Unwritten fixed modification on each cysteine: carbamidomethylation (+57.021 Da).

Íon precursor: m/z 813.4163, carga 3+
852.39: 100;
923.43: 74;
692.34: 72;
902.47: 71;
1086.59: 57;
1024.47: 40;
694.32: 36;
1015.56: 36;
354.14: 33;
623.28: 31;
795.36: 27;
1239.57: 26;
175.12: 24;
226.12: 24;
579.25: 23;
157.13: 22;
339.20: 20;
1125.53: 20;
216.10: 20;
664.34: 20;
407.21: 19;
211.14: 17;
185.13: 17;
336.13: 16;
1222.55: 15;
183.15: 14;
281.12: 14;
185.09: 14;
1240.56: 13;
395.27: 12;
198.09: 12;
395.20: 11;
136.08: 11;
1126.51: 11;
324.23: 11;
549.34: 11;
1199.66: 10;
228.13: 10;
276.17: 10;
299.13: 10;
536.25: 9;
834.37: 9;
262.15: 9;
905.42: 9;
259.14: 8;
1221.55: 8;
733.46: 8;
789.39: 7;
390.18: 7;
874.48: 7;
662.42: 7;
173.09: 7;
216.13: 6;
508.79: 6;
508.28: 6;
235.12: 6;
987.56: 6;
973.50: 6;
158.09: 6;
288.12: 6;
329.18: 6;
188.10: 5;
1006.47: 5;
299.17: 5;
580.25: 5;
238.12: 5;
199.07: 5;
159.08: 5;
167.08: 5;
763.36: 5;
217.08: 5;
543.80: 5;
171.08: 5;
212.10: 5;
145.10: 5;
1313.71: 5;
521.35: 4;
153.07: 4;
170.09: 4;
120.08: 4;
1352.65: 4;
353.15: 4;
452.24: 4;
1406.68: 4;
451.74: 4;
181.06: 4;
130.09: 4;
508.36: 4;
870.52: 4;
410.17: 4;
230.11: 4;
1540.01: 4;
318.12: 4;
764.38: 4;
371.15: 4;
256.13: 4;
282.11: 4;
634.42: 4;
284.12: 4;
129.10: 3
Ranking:
1) SEHPQLPLIAINTTAGTASEMTR	99%
PTMs: none
Chemical formula: C103H172N30O36S
Calculated mass: 2437.2271 Da
Precursor mass error: -0.0 ppm
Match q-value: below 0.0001
Organism: Proteus mirabilis
Measured neutral mass: 2437.227 Da
Residues whose order the peaks leave open: S1-E2, P4-Q5
What each peak is:
852.39 → y8
923.43 → y9
692.34 → b6
902.47 → b8
1086.59 → b10
1024.47 → y10
694.32 → y6
1015.56 → b9
354.14 → b3
623.28 → y5
795.36 → y7
1239.57 → y12
175.12 → y1
226.12 → int PQ
579.25 → b5
157.13 → int IA-28
339.20 → int PQL
1125.53 → y11
216.10 → int NT
664.34 → a6
407.21 → y3
211.14 → int LP
185.13 → int IA
336.13 → b3-18
1222.55 → y12-17
183.15 → int LP-28
281.12 → b5-18^2
395.27 → int PLIA
198.09 → int NT-18
395.20 → b7^2
324.23 → int LPL
549.34 → int PQLPL
1199.66 → b11
228.13 → int IN
276.17 → y2
536.25 → y4
834.37 → y8-18
905.42 → y9-18
259.14 → y2-17
1221.55 → y12-18
789.39 → b7
390.18 → y3-17
874.48 → a8
662.42 → int PQLPLI
173.09 → int TA
508.28 → b9^2
235.12 → int HP
987.56 → a9
158.09 → y1-17
288.12 → int ASE
329.18 → int INT
188.10 → int NT-28
1006.47 → y10-18
299.17 → int AIN
199.07 → b2-18
159.08 → int GT
217.08 → b2
543.80 → b10^2
212.10 → int TAG-18
145.10 → int TA-28
1313.71 → b12
1352.65 → y13
452.24 → b8^2 13C
451.74 → b8^2
230.11 → int TAG

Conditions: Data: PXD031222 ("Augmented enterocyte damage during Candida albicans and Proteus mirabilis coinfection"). The study's record names Candida albicans and Proteus mirabilis HI4320. Sample conditions: strain: HI4320; medium: KBM cell culture medium; treatment: none (unconditioned medium); time: 5 h. Cleavage enzyme: trypsin. The measurements were made on Q Exactive HF.